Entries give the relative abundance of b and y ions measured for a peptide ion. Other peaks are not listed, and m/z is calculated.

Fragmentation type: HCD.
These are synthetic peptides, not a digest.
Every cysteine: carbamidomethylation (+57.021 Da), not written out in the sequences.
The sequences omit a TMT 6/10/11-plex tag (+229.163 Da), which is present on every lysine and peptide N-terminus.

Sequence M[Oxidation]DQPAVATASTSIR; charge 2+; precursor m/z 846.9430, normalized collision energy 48
* 175.119 = 100 <y1>
* 288.203 = 18 <y2>
* 375.235 = 24 <y3>
* 476.283 = 15 <y4>
* 492.233 = 11 <b2>
* 563.315 = 7 <y5>
* 620.291 = 22 <b3>
* 634.352 = 22 <y6>
* 735.400 = 9 <y7>
* 788.381 = 11 <b5>
* 806.437 = 20 <y8>
* 887.449 = 5 <b6>
* 905.505 = 9 <y9>
* 976.542 = 7 <y10>
* 1073.595 = 29 <y11>
* 1201.654 = 31 <y12>
* 1316.680 = 7 <y13>

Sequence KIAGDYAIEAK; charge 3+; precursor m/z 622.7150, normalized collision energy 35
* 294.218 = 6 <b1++>
* 350.760 = 6 <b2++>
* 376.276 = 18 <y1>
* 386.278 = 10 <b3++>
* 414.789 = 5 <b4++>
* 447.313 = 32 <y2>
* 472.302 = 100 <b5++>
* 553.834 = 35 <b6++>
* 576.355 = 39 <y3>
* 587.428 = 3 <b1>
* 589.353 = 59 <b7++>
* 645.895 = 19 <b8++>
* 689.440 = 19 <y4>
* 710.416 = 18 <b9++>
* 745.935 = 5 <b10++>
* 760.477 = 10 <y5>
* 771.549 = 2 <b3>
* 923.540 = 12 <y6>
* 943.598 = 6 <b5>
* 1038.567 = 2 <y7>
* 1095.588 = 2 <y8>
* 1106.661 = 2 <b6>
* 1166.625 = 1 <y9>
* 1177.698 = 4 <b7>

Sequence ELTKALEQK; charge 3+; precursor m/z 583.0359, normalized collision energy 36
* 359.213 = 75 <b1>
* 376.276 = 75 <y1>
* 465.805 = 50 <b4++>
* 472.297 = 25 <b2>
* 501.323 = 75 <b5++>
* 504.334 = 75 <y2>
* 557.865 = 75 <b6++>
* 622.387 = 75 <b7++>
* 633.377 = 75 <y3>
* 638.405 = 50 <y7++>
* 686.416 = 50 <b8++>
* 694.948 = 100 <y8++>
* 746.461 = 50 <y4>
* 817.498 = 50 <y5>

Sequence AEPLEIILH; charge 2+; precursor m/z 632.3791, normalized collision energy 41
* 156.077 = 51 <y1>
* 269.161 = 10 <y2>
* 301.207 = 6 <b1>
* 382.245 = 1 <y3>
* 430.250 = 30 <b2>
* 527.303 = 8 <b3>
* 640.387 = 18 <b4>
* 769.429 = 100 <b5>
* 882.513 = 34 <b6>
* 995.597 = 7 <b7>

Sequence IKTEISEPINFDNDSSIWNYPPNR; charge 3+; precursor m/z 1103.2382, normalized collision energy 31
* 175.119 = 6 <y1>
* 343.254 = 4 <b1>
* 350.760 = 3 <b2++>
* 386.215 = 10 <y3>
* 401.284 = 3 <b3++>
* 465.805 = 11 <b4++>
* 483.267 = 100 <y4>
* 522.347 = 11 <b5++>
* 565.863 = 14 <b6++>
* 630.384 = 76 <b7++>
* 646.331 = 19 <y5>
* 678.911 = 41 <b8++>
* 700.512 = 3 <b2>
* 735.453 = 41 <b9++>
* 760.374 = 16 <y6>
* 792.474 = 37 <b10++>
* 801.560 = 1 <b3>
* 866.008 = 14 <b11++>
* 923.522 = 22 <b12++>
* 930.602 = 8 <b4>
* 946.453 = 35 <y7>
* 980.543 = 6 <b13++>
* 1024.977 = 6 <y17++>
* 1038.057 = 19 <b14++>
* 1043.687 = 9 <b5>
* 1081.573 = 25 <b15++>
* 1125.089 = 10 <b16++>
* 1130.719 = 10 <b6>
* 1146.569 = 9 <y9>
* 1181.631 = 10 <b17++>
* 1233.601 = 20 <y10>
* 1259.761 = 49 <b7>
* 1274.670 = 5 <b18++>
* 1331.692 = 14 <b19++>
* 1348.628 = 10 <y11>
* 1413.224 = 13 <b20++>
* 1462.671 = 13 <y12>
* 1469.898 = 10 <b9>
* 1577.698 = 13 <y13>
* 1583.941 = 3 <b10>
* 1724.766 = 5 <y14>
* 1838.809 = 4 <y15>

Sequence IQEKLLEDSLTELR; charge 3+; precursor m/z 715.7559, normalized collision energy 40
* 175.119 = 72 <y1>
* 288.203 = 100 <y2>
* 343.254 = 35 <b1>
* 417.246 = 4 <y3>
* 471.313 = 19 <b2>
* 479.310 = 32 <b4++>
* 518.293 = 6 <y4>
* 535.852 = 31 <b5++>
* 592.394 = 23 <b6++>
* 600.355 = 19 <b3>
* 631.377 = 5 <y5>
* 656.916 = 18 <b7++>
* 714.429 = 74 <b8++>
* 718.409 = 77 <y6>
* 757.945 = 41 <b9++>
* 773.456 = 10 <y11++>
* 814.487 = 13 <b10++>
* 833.436 = 20 <y7>
* 837.977 = 6 <y12++>
* 865.011 = 9 <b11++>
* 902.007 = 15 <y13++>
* 929.532 = 9 <b12++>
* 962.479 = 17 <y8>
* 986.074 = 11 <b13++>
* 1070.697 = 2 <b5>
* 1075.563 = 18 <y9>
* 1188.647 = 12 <y10>
* 1427.851 = 1 <b8>
* 1545.905 = 1 <y11>

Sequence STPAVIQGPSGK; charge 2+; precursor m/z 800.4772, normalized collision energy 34
* 317.202 = 51 <b1>
* 376.276 = 18 <y1>
* 401.735 = 1 <y6++>
* 418.250 = 100 <b2>
* 433.297 = 21 <y2>
* 520.329 = 3 <y3>
* 586.340 = 34 <b4>
* 591.856 = 7 <y10++>
* 617.382 = 37 <y4>
* 642.380 = 2 <y11++>
* 674.403 = 73 <y5>
* 685.408 = 49 <b5>
* 798.492 = 25 <b6>
* 802.462 = 28 <y6>
* 915.546 = 31 <y7>
* 926.551 = 18 <b7>
* 983.572 = 8 <b8>
* 1014.615 = 8 <y8>
* 1085.652 = 3 <y9>
* 1167.657 = 2 <b10>
* 1182.704 = 27 <y10>
* 1283.752 = 3 <y11>

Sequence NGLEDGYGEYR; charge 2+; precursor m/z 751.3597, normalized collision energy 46
* 175.119 = 100 <y1>
* 338.182 = 84 <y2>
* 344.213 = 44 <b1>
* 401.235 = 59 <b2>
* 467.225 = 2 <y3>
* 514.319 = 38 <b3>
* 524.246 = 8 <y4>
* 643.361 = 22 <b4>
* 687.310 = 5 <y5>
* 744.331 = 81 <y6>
* 758.388 = 43 <b5>
* 815.410 = 41 <b6>
* 859.358 = 9 <y7>
* 978.473 = 6 <b7>
* 988.401 = 2 <y8>
* 1035.495 = 5 <b8>
* 1158.506 = 2 <y10>
* 1327.600 = 2 <b10>